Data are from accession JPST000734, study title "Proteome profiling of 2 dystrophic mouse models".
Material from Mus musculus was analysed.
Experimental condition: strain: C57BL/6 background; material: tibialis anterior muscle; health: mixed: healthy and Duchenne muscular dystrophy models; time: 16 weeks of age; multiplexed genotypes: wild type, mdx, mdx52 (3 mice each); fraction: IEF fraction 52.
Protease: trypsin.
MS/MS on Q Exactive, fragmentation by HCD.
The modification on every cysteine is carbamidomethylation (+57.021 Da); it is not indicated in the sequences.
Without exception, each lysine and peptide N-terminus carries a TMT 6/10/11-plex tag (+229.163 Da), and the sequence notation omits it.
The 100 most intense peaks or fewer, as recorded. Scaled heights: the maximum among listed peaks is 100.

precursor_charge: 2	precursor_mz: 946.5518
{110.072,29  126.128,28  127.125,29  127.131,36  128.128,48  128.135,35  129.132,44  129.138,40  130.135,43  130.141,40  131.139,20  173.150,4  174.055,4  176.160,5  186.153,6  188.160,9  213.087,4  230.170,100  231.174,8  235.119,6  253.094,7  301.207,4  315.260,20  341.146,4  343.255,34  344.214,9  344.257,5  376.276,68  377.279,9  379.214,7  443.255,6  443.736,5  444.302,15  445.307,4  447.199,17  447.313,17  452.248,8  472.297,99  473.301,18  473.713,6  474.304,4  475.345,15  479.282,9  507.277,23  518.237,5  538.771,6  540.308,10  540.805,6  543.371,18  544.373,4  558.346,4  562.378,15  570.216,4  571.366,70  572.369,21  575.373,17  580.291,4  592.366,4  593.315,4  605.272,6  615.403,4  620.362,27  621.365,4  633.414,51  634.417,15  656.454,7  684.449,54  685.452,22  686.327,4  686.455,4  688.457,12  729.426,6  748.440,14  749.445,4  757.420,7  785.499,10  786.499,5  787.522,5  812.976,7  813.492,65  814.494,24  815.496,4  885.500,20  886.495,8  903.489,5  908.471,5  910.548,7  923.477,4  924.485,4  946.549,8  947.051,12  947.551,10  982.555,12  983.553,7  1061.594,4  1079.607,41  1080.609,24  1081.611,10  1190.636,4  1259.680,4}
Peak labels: 230.17 (intact tag) | 472.30 (b2) | 571.37 (b3) | 376.28 (y1) | 813.49 (b5) | 684.45 (b4) | 633.41 (y4) | 128.13 (reporter) | 129.13 (reporter) | 130.14 (reporter) | 1079.61 (y8) | 129.14 (reporter) | 130.14 (reporter) | 127.13 (reporter) | 128.14 (reporter) | 343.26 (b1) | 110.07 (H immonium) | 127.13 (reporter) | 126.13 (reporter) | 1080.61 (y8 iso1) | 814.49 (b5 iso1) | 685.45 (b4 iso1) | 572.37 (b3 iso1) | 131.14 (reporter) | 885.50 (y6) | 315.26 (a1) | 473.30 (b2 iso1) | 543.37 (a3) | 447.20 (int. PPHD) | 562.38 (y3) | 444.30 (a2) | 475.35 (y2) | 634.42 (y4 iso1) | 748.44 (y5) | 982.56 (y7) | 947.05 (prec++ iso1) | 540.31 (y8++) | 785.50 (a5) | 947.55 (prec++ iso2) | 1081.61 (y8 iso2) | 377.28 (y1 iso1) | 946.55 (prec++) | 231.17 (intact tag iso1) | 983.55 (y7 iso1) | 656.45 (a4) | 253.09 (int. HD) | 910.55 (b6) | 443.26 (y6++) | 235.12 (int. PH) | 540.81 (y8++ iso1) | 605.27 (int. PPHDAS) | 344.26 (b1 iso1) | 786.50 (a5 iso1) | 518.24 (int. PPHDA) | 1190.64 (y9-H2O) | 749.45 (y5 iso1) | 544.37 (a3 iso1) | 1259.68 (b9) | 686.46 (b4 iso2) | 815.50 (b5 iso2) | 445.31 (a2 iso1) | 615.40 (y4-H2O) | 1061.59 (y8-H2O) | 474.30 (b2 iso2)
Possible identities:
#1 LEVLEPPHDASVK (0.99)
PTMs: only the fixed ones | Molecular formula: C80[13C]8H144N18[15N]2O25 | Theoretical neutral mass: 1891.0821 Da | Bonds covered: 12 of 12 | Source protein: Obscurin (Obscn, A2AAJ9) | Measured neutral mass: 1891.089 Da | Order not fixed by the main ion series: none